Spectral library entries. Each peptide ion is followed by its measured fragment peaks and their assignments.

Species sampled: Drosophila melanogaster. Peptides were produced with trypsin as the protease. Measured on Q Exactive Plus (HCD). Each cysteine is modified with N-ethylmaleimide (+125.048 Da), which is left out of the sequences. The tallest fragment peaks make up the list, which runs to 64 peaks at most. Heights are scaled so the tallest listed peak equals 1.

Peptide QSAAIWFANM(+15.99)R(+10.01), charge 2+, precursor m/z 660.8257
```
101.072 | 0.21 <a1+>
110.072 | 0.15
120.082 | 0.25 <imm F>
129.103 | 0.28
130.087 | 0.11
136.076 | 0.39
137.117 | 0.16
147.113 | 0.17
155.082 | 0.07
155.127 | 0.10
157.134 | 0.13
159.092 | 0.09 <imm W>
171.077 | 0.10
171.149 | 0.13
175.119 | 0.07
185.128 | 0.22 <y1+>
188.103 | 0.08 <a2+>
197.129 | 0.07
198.088 | 0.19 <b2-H2O+>
199.072 | 0.07 <b2-NH3+>
199.181 | 0.07
200.140 | 0.08
201.124 | 0.07
215.139 | 0.11
216.098 | 0.30 <b2+>
228.134 | 0.10
230.114 | 0.09 <internal SAA>
249.160 | 0.20
269.125 | 0.13 <b3-H2O+>
270.109 | 0.21 <b3-NH3+>
287.135 | 0.24 <b3+>
313.151 | 0.23
314.173 | 0.07
340.162 | 0.26 <b4-H2O+>
341.146 | 0.57 <b4-NH3+>
343.197 | 0.08 <internal SAAI>
358.172 | 0.32 <b4+>
425.699 | 0.07 <y6++>
426.234 | 0.14
446.206 | 0.13 <y3+>
453.246 | 0.22 <b5-H2O+>
454.228 | 0.15 <b5-NH3+>
517.243 | 0.28 <y4+>
549.799 | 0.19
600.313 | 0.23 <y5-CH4SO+>
619.820 | 0.35
640.311 | 0.10 <b6-NH3+>
651.819 | 0.58 <precursor-H2O++>
664.311 | 0.46 <y5+>
666.429 | 0.18
768.370 | 0.11
781.457 | 0.07
786.393 | 0.54 <b7-H2O+>
850.391 | 1.00 <y6+>
899.476 | 0.16 <y7-CH4SO+>
911.483 | 0.08
922.441 | 0.08
944.522 | 0.11
963.475 | 0.25 <y7+>
970.515 | 0.09 <y8-CH4SO+>
1034.513 | 0.16 <y8+>
1041.550 | 0.09 <y9-CH4SO+>
1045.518 | 0.08
1105.551 | 0.13 <y9+>
```
Estimated probability: 0.99

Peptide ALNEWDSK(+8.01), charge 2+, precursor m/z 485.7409
```
70.066 | 0.02
72.082 | 0.03
86.097 | 0.71 <imm L/I>
87.056 | 0.07 <imm N>
87.372 | 0.03
90.095 | 0.03
97.238 | 0.02
97.242 | 0.01
110.072 | 0.03
115.087 | 0.04
128.107 | 0.01
129.103 | 0.03
136.076 | 0.02
137.117 | 0.10 <y1-H2O+>
143.082 | 0.04
147.113 | 0.01
155.127 | 0.04 <y1+>
157.134 | 1.00 <a2+>
159.092 | 0.03 <imm W>
171.113 | 0.02
176.122 | 0.01
185.129 | 0.34 <b2+>
187.144 | 0.05
211.144 | 0.02
215.139 | 0.03
216.098 | 0.03 <internal NE-CO>
224.148 | 0.03 <y2-H2O+>
226.082 | 0.02 <internal NE-H2O>
228.135 | 0.02 <internal LN>
242.159 | 0.20 <y2+>
244.093 | 0.09 <internal NE>
299.171 | 0.04 <b3+>
350.135 | 0.01
355.647 | 0.02
357.187 | 0.08 <y3+>
376.653 | 0.03
413.575 | 0.02
413.727 | 0.03
413.911 | 0.01
427.230 | 0.02
428.215 | 0.01 <b4+>
450.220 | 0.03 <y7++>
515.263 | 0.02
540.313 | 0.03
543.266 | 0.13 <y4+>
545.199 | 0.03 <internal NEWD>
619.862 | 0.02
623.292 | 0.01
623.792 | 0.01
632.230 | 0.02
643.351 | 0.01
654.301 | 0.01 <y5-H2O+>
656.344 | 0.02
672.308 | 0.12 <y5+>
712.361 | 0.05
713.365 | 0.10
751.313 | 0.01
756.435 | 0.02
768.339 | 0.03 <y6-H2O+>
769.325 | 0.09 <y6-NH3+>
785.346 | 0.03
786.351 | 0.53 <y6+>
826.451 | 0.03
899.438 | 0.02 <y7+>
```
Estimated probability: 0.99

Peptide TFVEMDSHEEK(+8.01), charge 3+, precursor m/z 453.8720
```
101.072 | 0.12
102.055 | 0.07 <imm E>
104.053 | 0.03 <imm M>
110.072 | 0.12 <imm H>
120.081 | 0.31 <imm F>
129.103 | 0.14
130.087 | 0.09
131.118 | 0.06
136.076 | 0.15
137.104 | 0.10
137.117 | 0.21 <y1-H2O+>
138.055 | 0.08
145.097 | 0.22
147.113 | 0.15
155.082 | 0.04
155.127 | 0.18 <y1+>
173.092 | 0.13
175.119 | 0.06
176.107 | 0.04
177.103 | 0.04
185.128 | 0.07
201.124 | 0.29 <internal VE-CO>
202.053 | 0.04
219.080 | 0.04
219.150 | 0.13 <internal FV-CO>
221.129 | 1.00 <a2+>
225.098 | 0.06 <internal SH>
229.119 | 0.27 <internal VE>
247.144 | 0.04 <internal FV>
249.124 | 0.23 <b2+>
266.160 | 0.05 <y2-H2O+>
284.170 | 0.06 <y2+>
298.211 | 0.04
310.176 | 0.08
319.156 | 0.05 <y5++>
324.613 | 0.04
421.712 | 0.05
435.220 | 0.06
442.190 | 0.09 <y7++>
443.761 | 0.04
444.733 | 0.12
497.706 | 0.25 <y8-H2O++>
505.271 | 0.04
506.710 | 0.10 <y8++>
516.261 | 0.05
527.294 | 0.05
552.306 | 0.03
556.245 | 0.17 <y9++>
559.778 | 0.14
606.289 | 0.03
614.801 | 0.09
615.296 | 0.20
617.306 | 0.04
637.303 | 0.09 <y5+>
640.378 | 0.08
688.344 | 0.09
729.251 | 0.03
733.392 | 0.11
752.330 | 0.13 <y6+>
753.462 | 0.09
883.371 | 0.30 <y7+>
894.458 | 0.04
994.400 | 0.03 <y8-H2O+>
1012.414 | 0.13 <y8+>
```
Estimated probability: 0.99

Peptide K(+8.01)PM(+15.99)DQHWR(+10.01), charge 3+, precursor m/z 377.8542
```
84.045 | 0.10 <imm Q-NH3>
84.082 | 0.06
86.097 | 0.16
90.095 | 1.00
97.240 | 0.04
101.071 | 0.03 <imm Q>
110.072 | 0.18 <imm H>
129.102 | 0.08
130.087 | 0.04
137.117 | 0.10
147.113 | 0.06
166.061 | 0.05
166.114 | 0.07
175.119 | 0.09
181.097 | 0.03
185.127 | 0.14 <y1+>
195.088 | 0.03
207.113 | 0.04
220.120 | 0.06
221.104 | 0.11
223.156 | 0.04
245.096 | 0.05
248.115 | 0.08
249.099 | 0.36
251.150 | 0.11
254.637 | 0.09 <y3++>
274.187 | 0.04
309.661 | 0.18
310.151 | 0.19 <y4-NH3++>
313.192 | 0.06
318.666 | 0.04 <y4++>
320.675 | 0.44
350.514 | 0.12
356.522 | 0.08 <precursor-CH4SO+++>
359.065 | 0.07
359.703 | 0.05
360.123 | 0.05 <internal PM(+15.99)D>
361.062 | 0.04
362.183 | 0.03
365.844 | 0.03
368.217 | 0.68
368.712 | 0.36
371.207 | 0.17 <y2+>
371.847 | 0.13 <precursor-H2O+++>
375.236 | 0.24
405.213 | 0.09
414.211 | 0.03
432.234 | 0.05 <b4-CH4SO+>
457.713 | 0.04
466.225 | 0.38 <y7-CH4SO++>
476.251 | 0.03
488.320 | 0.32
489.714 | 0.03 <y7-NH3++>
494.237 | 0.04
496.232 | 0.06 <b4+>
498.224 | 0.40 <y7++>
503.283 | 0.14
508.266 | 0.07 <y3+>
561.317 | 0.03
636.325 | 0.03 <y4+>
640.341 | 0.06
751.352 | 0.06 <y5+>
834.388 | 0.03 <y6-CH4SO+>
898.386 | 0.04 <y6+>
```
Estimated probability: 0.99

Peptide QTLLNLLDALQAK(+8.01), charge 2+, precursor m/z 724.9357
```
101.060 | 0.21
101.071 | 0.12 <a1+>
104.053 | 0.31
109.065 | 0.21
111.081 | 0.19
112.113 | 0.15
113.060 | 0.25
115.076 | 0.29
120.081 | 0.71
121.102 | 0.15
123.081 | 0.43
125.060 | 0.14
128.107 | 0.10
129.103 | 0.20
130.087 | 0.11
136.076 | 0.31
137.096 | 0.13
137.117 | 0.13 <y1-H2O+>
139.076 | 0.22
147.113 | 0.18
153.091 | 0.11
155.127 | 0.21 <y1+>
157.086 | 0.12
169.086 | 0.22
175.119 | 0.12
185.128 | 0.14
199.181 | 0.38
201.124 | 0.10
213.160 | 0.11
225.196 | 0.26
226.164 | 0.19 <y2+>
227.176 | 0.30
228.135 | 0.29
253.191 | 0.17
280.166 | 0.10
308.161 | 0.26
326.171 | 0.29 <b3-NH3+>
333.213 | 0.14
341.218 | 0.19 <internal LLN>
354.221 | 0.24 <y3+>
372.159 | 0.15
411.261 | 0.26
439.255 | 0.43 <b4-NH3+>
467.306 | 0.15 <y4+>
508.280 | 0.10
517.254 | 0.11
538.344 | 0.29 <y5+>
552.773 | 0.10
553.301 | 0.33 <b5-NH3+>
603.346 | 0.15
653.371 | 0.85 <y6+>
666.383 | 0.76 <b6-NH3+>
718.374 | 0.36
766.455 | 1.00 <y7+>
817.445 | 0.39
825.454 | 0.11
879.539 | 0.56 <y8+>
914.570 | 0.10
916.512 | 0.20
976.559 | 0.16 <y9-NH3+>
993.583 | 0.84 <y9+>
1033.502 | 0.10
1122.553 | 0.11
1196.643 | 0.10
```
Estimated probability: 0.99